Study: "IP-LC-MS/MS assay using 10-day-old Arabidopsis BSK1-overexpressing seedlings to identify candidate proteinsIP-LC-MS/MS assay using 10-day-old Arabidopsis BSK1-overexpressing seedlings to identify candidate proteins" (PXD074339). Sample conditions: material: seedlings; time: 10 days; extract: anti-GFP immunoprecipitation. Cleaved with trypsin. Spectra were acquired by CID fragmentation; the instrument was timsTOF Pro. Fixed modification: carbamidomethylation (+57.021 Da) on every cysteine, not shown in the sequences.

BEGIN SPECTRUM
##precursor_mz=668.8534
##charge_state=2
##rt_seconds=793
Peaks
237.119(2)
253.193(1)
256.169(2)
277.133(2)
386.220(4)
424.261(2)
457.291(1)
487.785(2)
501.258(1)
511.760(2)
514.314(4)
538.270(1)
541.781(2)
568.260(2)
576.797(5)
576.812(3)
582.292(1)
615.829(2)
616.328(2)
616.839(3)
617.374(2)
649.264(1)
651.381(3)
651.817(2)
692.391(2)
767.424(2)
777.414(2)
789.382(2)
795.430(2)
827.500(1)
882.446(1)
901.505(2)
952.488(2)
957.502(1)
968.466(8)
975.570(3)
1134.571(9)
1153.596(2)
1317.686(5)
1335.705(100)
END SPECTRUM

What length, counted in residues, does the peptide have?
12 residues in total.

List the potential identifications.
AIALSDDHKPNR
Estimated confidence: 99%

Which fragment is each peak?
256.17	b3
386.22	y3
514.31	y4
576.80	y10^2
651.38	y5
968.47	y8
1134.57	y10-H2O

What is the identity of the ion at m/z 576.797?
The signal at m/z 576.797 is annotated y10^2: the last 10 residues (ALSDDHKPNR), charge 2+.

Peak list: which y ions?
y3, y4, y5, y8 and y10.

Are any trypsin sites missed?
No.

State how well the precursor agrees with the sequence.
theoretical_mz=668.8520; error=+2.0 ppm.